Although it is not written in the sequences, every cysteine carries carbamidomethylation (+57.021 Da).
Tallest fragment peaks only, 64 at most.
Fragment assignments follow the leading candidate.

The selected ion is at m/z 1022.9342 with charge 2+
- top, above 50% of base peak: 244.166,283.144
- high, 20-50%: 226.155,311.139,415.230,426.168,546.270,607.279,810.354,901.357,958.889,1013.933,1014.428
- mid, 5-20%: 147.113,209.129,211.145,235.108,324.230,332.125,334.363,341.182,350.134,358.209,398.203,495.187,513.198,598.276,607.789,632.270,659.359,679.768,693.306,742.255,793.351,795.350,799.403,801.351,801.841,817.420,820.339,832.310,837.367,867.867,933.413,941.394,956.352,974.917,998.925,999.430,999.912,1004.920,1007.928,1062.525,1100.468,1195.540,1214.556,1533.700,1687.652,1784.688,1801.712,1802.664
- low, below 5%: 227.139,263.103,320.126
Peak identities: nothing assigned
Proposed peptides: none found
Measured neutral mass: 2043.854 Da

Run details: The sample was sourced from Rattus norvegicus. Sample conditions: strain: Wistar; material: cerebrospinal fluid extracellular vesicles; extract: size-exclusion EV isolation, RIPA lysis, tryptic digest. Protease: trypsin. Note that the instrument was Q Exactive HF-X.